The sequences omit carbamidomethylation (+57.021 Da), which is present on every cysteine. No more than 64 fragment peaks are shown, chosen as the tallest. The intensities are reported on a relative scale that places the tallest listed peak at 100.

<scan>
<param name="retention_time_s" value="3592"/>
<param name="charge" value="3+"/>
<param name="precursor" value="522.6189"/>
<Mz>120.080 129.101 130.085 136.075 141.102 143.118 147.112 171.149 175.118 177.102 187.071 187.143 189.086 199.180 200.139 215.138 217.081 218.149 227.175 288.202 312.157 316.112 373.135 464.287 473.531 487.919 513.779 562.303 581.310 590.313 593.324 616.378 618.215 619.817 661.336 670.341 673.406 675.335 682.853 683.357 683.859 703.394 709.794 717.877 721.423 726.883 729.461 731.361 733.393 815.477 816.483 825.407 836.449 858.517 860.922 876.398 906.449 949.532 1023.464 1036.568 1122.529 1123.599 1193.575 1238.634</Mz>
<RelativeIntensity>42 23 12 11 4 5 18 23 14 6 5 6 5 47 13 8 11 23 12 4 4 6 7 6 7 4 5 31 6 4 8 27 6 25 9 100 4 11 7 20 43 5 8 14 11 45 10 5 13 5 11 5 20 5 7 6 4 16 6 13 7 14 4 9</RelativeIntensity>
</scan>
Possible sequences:
#1 ILTDSSLDKEFVAK [high]
Elemental formula: C70H116N16O24; Calculated mass: 1564.8348 Da; Error: +0.0 ppm; Backbone bonds with an ion: 12 of 13; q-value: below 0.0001; Protein match: Puromycin-sensitive aminopeptidase (KIW84_070865, A0A9D4ZV57); Residues: 712-725; Organism: Pisum sativum; Observed mass: 1564.835 Da; Order not shown by the fragments: F11-V12
Labelled peaks: 120.08 (immonium F) | 129.10 (y1-H2O) | 130.09 (y1-NH3) | 147.11 (y1) | 187.14 (LT-CO internal) | 189.09 (TD-CO internal) | 199.18 (a2) | 200.14 (y2-H2O) | 215.14 (LT internal) | 217.08 (TD internal) | 218.15 (y2) | 227.18 (b2) | 464.29 (y4) | 562.30 (y10^2) | 593.32 (y5) | 619.82 (y11^2) | 661.34 (y12-H2O^2) | 670.34 (y12^2) | 717.88 (y13-H2O^2) | 721.42 (y6) | 726.88 (y13^2) | 836.45 (y7) | 949.53 (y8) | 1036.57 (y9) | 1123.60 (y10) | 1238.63 (y11)

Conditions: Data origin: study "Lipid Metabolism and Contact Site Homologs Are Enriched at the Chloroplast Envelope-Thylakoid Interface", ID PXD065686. The biological source of the sample is Lathyrus oleraceus. Recorded for this sample: material: chloroplast membrane fraction; extract: sucrose gradient membrane fraction, in-gel tryptic digest. The sample was digested using trypsin. Tandem mass spectra were obtained on Orbitrap Eclipse.